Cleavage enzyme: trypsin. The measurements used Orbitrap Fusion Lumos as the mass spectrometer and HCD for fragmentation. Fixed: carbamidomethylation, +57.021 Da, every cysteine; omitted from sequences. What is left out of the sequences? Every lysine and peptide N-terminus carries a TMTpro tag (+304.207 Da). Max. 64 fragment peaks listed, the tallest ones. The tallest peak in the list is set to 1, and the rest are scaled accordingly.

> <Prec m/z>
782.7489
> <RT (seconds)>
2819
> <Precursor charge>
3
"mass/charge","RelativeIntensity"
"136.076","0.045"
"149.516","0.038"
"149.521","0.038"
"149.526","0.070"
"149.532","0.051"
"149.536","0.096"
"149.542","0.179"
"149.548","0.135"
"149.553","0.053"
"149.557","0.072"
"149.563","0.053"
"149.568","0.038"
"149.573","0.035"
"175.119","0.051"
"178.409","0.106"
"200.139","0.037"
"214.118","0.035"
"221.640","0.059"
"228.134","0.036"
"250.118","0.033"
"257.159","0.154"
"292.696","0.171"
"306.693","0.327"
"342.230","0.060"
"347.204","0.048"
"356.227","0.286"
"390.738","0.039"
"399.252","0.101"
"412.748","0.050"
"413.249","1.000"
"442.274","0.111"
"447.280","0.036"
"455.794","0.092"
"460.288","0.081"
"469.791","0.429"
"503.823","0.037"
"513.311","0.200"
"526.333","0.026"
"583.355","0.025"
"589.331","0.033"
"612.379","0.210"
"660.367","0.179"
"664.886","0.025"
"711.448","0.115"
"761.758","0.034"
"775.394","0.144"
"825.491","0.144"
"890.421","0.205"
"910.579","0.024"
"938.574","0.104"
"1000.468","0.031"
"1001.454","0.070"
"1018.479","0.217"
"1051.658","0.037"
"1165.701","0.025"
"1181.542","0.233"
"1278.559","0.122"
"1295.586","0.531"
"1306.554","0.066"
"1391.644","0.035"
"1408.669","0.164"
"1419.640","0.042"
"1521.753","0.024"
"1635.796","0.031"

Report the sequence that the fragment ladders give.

Precursor neutral mass is 2345.225 Da (m/z 782.7489, charge state 3+).

The y series is read from the C-terminus and starts from water plus a proton (19.018):
y1 175.119: +156.101 = R
y3 347.204: +172.085 = maybe A + T; order not shown
y4 460.288: +113.084 = L/I
y5 589.331: +129.043 = E
y6 660.367: +71.036 = A
y7 775.394: +115.027 = D
y8 890.421: +115.027 = D
y9 1018.479: +128.058 = Q
y10 1181.542: +163.063 = Y
y11 1295.586: +114.044 = N
y12 1408.669: +113.083 = L/I
y13 1521.753: +113.084 = L/I
y14 1635.796: +114.043 = N
From: last y ion; to: whole peptide (MH+); difference: 710.44 = residues left unassigned

b fragments, read from the N-terminus, starting with one proton (1.007):
b1 442.274: +441.267 = H with the terminal +304.21
b2 513.311: +71.037 = A
b3 612.379: +99.068 = V
b4 711.448: +99.069 = V
b5 825.491: +114.043 = N
b6 938.574: +113.083 = L/I
b7 1051.658: +113.084 = L/I
b8 1165.701: +114.043 = N

Sequence with mass gaps: HAVVNLLNYQDDAEL<172.085>R. Each L may be isoleucine.

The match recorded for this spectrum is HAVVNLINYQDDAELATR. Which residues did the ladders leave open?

The gap of 172.085 is AT, calculated 172.085.
The peptide's calculated mass is 2345.230 Da.

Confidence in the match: very strong
Fragment matches: b(5)(2+) (413.249), y(11) (1295.586), b(6)(2+) (469.791), b(3)(2+) (306.693), b(4)(2+) (356.227), y(10) (1181.542), y(9) (1018.479), b(3) (612.379), y(8) (890.421), b(2) (513.311), y(6) (660.367), y(12) (1408.669), b(2)(2+) (257.159), b(5) (825.491), y(7) (775.394), y(11)-NH3 (1278.559), b(4) (711.448), b(1) (442.274), b(6) (938.574), y(4) (460.288), y(9)-NH3 (1001.454), b(1)(2+) (221.640), y(1) (175.119), y(3) (347.204), immonium Y (136.076), internal NL-CO (200.139), b(7) (1051.658), internal NL (228.134), internal VN (214.118), y(12)-NH3 (1391.644), y(5) (589.331), y(9)-H2O (1000.468), y(14) (1635.796), b(7)(2+) (526.333), b(8)(2+) (583.355), b(8) (1165.701), b(9)(2+) (664.886), a(6) (910.579), y(13) (1521.753)